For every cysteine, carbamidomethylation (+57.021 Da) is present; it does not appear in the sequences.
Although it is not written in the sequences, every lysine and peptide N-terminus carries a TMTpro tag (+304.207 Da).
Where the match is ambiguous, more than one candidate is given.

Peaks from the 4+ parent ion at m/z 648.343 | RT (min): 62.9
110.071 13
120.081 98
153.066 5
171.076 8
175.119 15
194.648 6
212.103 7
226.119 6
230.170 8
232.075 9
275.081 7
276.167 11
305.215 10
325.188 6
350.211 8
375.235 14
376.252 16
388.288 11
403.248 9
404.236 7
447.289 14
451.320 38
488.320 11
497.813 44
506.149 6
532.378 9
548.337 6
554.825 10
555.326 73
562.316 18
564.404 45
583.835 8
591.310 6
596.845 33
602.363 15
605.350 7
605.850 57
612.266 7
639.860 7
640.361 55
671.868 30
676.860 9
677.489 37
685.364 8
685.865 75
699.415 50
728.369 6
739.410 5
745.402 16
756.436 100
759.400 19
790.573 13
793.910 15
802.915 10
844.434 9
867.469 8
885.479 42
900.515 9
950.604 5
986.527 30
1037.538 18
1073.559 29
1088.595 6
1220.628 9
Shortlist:
  AADKDTCFSTEGPNLVTR (confidence 99%)
Modifications: only the fixed ones
Elemental formula: C98[13C]14H182N26[15N]4O37S
Cleavages seen: 17 of 17
Explained peaks: y1 175.119 | y2 276.167 | y3 375.235 | y4 488.320 | y5 602.363 | y6 699.415 | y6²⁺ 350.211 | y7 756.436 | y8 885.479 | y9 986.527 | y10 1073.559 | y11 1220.628 | b1 376.252 | b2 447.289 | b3 562.316 | b4²⁺ 497.813 | b5²⁺ 555.326 | b6²⁺ 605.850 | b7²⁺ 685.865 | b8²⁺ 759.400 | b9²⁺ 802.915 | y7-NH3 739.410 | y8-H2O 867.469 | b6-H2O²⁺ 596.845 | b7-H2O²⁺ 676.860 | b9-H2O²⁺ 793.910 | b10-H2O²⁺ 844.434 | int PN 212.103 | int PNL 325.188 | int DK 548.337 | imm. F 120.081 | cleaved tag 305.215

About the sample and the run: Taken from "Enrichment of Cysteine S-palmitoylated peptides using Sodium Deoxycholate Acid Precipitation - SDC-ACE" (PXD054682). The study covers Acyrthosiphon pisum and Mus musculus. Conditions of this sample: material: tissue membrane protein fraction (pooled TMT mix of six tissues); tmt channels: kidney, heart, brain, liver, brown adipose tissue, white adipose tissue (2 replicates each), tissue mixture; extract: SDC-ACE enriched de-palmitoylated peptides; method: TMTpro labelling, high pH RP fractionation, Orbitrap Exploris 480, HCD; fraction: high pH fraction 04. Enzymatic digestion was performed using trypsin. Precursor fragmentation: HCD.